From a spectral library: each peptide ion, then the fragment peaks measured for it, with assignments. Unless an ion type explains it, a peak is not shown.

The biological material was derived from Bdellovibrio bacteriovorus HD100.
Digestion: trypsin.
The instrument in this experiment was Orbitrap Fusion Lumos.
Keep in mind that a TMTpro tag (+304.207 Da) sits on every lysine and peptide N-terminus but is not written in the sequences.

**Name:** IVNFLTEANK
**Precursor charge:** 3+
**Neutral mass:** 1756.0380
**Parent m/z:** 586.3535
Peak m/z	int	ion
1126.638	2	y7
974.597	6	b6-H2O
891.563	10	b5
866.489	15	y5
778.478	76	b4
765.443	11	y4
761.448	4	b4-NH3
750.483	18	a4
747.433	5	y4-H2O
636.400	32	y3
631.410	100	b3
619.373	21	y3-NH3
565.362	39	y2
517.367	27	b2
451.320	40	y1
418.298	34	b1
390.304	8	a1
305.214	19	cleaved tag
231.098	7	int. TE
215.138	3	int. LT
214.119	3	int. VN
203.103	6	int. TE-CO
120.081	43	F immonium
Assignment confidence: near certain, 99%

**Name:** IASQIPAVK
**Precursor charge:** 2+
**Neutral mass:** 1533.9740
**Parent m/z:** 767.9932
Peak m/z	int	ion
831.570	6	y5
817.512	42	b5
759.488	13	parent-NH3²⁺
718.477	94	y4
704.425	45	b4
686.419	13	b4-H2O
676.434	10	a4
621.428	5	y3
576.370	9	b3
550.391	16	y2
548.375	15	a3
489.334	21	b2
451.319	92	y1
418.297	100	b1
390.302	47	a1
305.213	49	cleaved tag
Assignment confidence: near certain, 99%

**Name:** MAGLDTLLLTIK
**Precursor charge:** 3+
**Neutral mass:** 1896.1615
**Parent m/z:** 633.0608
Peak m/z	int	ion
1006.553	44	b7
893.469	57	b6
891.619	13	y5
875.463	39	b6-H2O
792.422	47	b5
778.537	26	y4
677.397	24	b4
665.453	39	y3
564.403	47	y2
564.314	40	b3
507.291	15	b2
451.320	100	y1
436.254	13	b1
Assignment confidence: near certain, 99%